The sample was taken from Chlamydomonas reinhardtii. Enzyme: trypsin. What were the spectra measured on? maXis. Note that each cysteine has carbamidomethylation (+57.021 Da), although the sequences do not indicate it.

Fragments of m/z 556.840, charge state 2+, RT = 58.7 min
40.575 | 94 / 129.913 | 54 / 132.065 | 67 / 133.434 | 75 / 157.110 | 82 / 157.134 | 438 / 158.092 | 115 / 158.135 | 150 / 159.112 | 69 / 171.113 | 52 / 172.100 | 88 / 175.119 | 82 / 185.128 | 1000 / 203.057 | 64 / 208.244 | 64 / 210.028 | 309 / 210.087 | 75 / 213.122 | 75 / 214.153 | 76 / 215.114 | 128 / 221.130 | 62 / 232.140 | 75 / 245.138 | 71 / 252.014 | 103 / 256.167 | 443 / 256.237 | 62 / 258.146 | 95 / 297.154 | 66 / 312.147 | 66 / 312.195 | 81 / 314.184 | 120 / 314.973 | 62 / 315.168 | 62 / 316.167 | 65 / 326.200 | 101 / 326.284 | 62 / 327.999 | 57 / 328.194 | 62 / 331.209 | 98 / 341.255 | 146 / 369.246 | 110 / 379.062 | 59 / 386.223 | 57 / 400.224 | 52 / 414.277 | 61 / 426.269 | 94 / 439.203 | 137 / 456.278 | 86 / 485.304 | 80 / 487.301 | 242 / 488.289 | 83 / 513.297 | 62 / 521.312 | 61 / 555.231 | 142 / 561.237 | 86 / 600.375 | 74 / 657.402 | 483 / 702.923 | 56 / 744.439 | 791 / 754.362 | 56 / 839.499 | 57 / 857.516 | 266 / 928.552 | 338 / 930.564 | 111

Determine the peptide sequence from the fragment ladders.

Precursor m/z = 556.840, charge = 2+, neutral mass = 1111.665 Da.

The y-ion series, read from the C-terminus, with a start of 19.018 (water plus a proton):
y1 175.119: +156.101 = R
y2 232.140: +57.021 = G
y3 331.209: +99.069 = V
y? 487.301: +156.092 = a gap, perhaps R, or G + V
y? 600.375: +113.074 = L/I
y? 657.402: +57.027 = G
y? 744.439: +87.037 = S
y? 857.516: +113.077 = L/I
y? 928.552: +71.036 = A
Interval from the last y ion to the full peptide (MH+): 184.12 = a gap, perhaps A + L/I

b series, N-terminal residue first, counted from a proton (1.007):
b2 185.128: +184.121 = a gap, perhaps A + L/I
b3 256.167: +71.039 = A
b4 369.246: +113.079 = L/I
b5 456.278: +87.032 = S
b6 513.297: +57.019 = G

From these steps alone: <184.121>ALSGL<156.092>VGR. L = Leu or Ile.

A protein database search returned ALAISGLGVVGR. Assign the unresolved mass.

Gap 184.121 -> AL (184.121)
Gap 156.092 -> GV (156.090)
Peptide mass: 1111.671 Da (calculated).

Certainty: 99%
Peak identities:
| m/z | ion |
|---|---|
| 185.128 | b(2) |
| 744.439 | y(8) |
| 657.402 | y(7) |
| 256.167 | b(3) |
| 157.134 | a(2) |
| 928.552 | y(10) |
| 857.516 | y(9) |
| 487.301 | y(5) |
| 341.255 | a(4) |
| 215.114 | y(2)-NH3 |
| 314.184 | y(3)-NH3 |
| 158.092 | y(1)-NH3 |
| 369.246 | b(4) |
| 331.209 | y(3) |
| 258.146 | int ISG |
| 456.278 | b(5) |
| 175.119 | y(1) |
| 485.304 | a(6) |
| 232.140 | y(2) |
| 600.375 | y(6) |
| 513.297 | b(6) |
| 315.168 | int SGLG |
| 839.499 | y(9)-H2O |
| 171.113 | int GL |